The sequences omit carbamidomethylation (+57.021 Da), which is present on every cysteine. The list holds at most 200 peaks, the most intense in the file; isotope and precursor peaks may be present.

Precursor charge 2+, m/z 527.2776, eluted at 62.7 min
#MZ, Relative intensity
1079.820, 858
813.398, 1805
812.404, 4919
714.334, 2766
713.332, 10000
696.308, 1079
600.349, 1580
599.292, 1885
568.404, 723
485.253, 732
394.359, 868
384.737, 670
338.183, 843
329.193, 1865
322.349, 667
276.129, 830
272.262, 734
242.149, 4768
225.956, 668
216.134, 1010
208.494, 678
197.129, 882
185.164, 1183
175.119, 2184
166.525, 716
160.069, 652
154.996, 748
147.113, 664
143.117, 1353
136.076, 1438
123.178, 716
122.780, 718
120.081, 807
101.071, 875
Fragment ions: a2 = 101.071, imm. F = 120.081, imm. Y = 136.076, y1 = 175.119, b3 = 242.149, y2 = 338.183, y3 = 485.253, y4 = 599.292, y5-NH3 = 696.308, y5 = 713.332, y5+i = 714.334, y6 = 812.404
Shortlist:
1) AGLVNNFYR [firm]
PTMs: none
Molecular formula: C48H72N14O13
Precursor error: +0.3 ppm
Intensity explained: 61%
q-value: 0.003
Neutral mass: 1052.541 Da
Specificity: one end was not made by the enzyme

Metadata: The study's record names Physcomitrium patens and Arabidopsis thaliana. The digesting enzyme was trypsin. The instrument was Q Exactive.